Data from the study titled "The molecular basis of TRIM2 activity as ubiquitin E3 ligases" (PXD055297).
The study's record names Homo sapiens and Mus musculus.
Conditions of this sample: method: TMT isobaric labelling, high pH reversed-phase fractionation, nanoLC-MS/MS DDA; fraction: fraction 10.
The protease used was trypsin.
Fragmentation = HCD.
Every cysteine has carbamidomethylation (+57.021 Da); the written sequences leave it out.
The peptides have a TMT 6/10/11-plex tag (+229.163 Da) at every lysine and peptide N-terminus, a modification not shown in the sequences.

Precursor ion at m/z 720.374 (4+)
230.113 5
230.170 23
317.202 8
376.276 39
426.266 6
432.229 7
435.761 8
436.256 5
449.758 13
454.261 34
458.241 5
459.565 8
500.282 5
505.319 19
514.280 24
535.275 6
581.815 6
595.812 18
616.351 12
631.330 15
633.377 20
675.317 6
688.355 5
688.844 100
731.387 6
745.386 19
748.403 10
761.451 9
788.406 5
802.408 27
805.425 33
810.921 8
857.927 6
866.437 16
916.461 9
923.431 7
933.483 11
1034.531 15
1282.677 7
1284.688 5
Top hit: SHPPLHEYADLNQLTQGDQEK - 99%
Chemical formula: C120[13C]8H198N32[15N]2O41
Theoretical neutral mass: 2877.4663 Da
Backbone bonds with an ion: 18 of 20
Neutral mass: 2877.467 Da
Marked peaks: {"230.113": "int(TQ)", "230.170": "intact tag", "317.202": "b1", "376.276": "y1", "426.266": "a2", "449.758": "b6 2+", "454.261": "b2", "458.241": "y6-H2O 2+", "459.565": "b10 3+", "505.319": "y2", "514.280": "b7 2+", "535.275": "b12 3+", "595.812": "b8 2+", "616.351": "y3-NH3", "631.330": "b9 2+", "633.377": "y3", "688.844": "b10 2+", "745.386": "b11 2+", "748.403": "y4", "761.451": "b5", "788.406": "y5-NH3", "802.408": "b12 2+", "805.425": "y5", "857.927": "b13-NH3 2+", "866.437": "b13 2+", "916.461": "y6-NH3", "933.483": "y6", "1034.531": "y7"}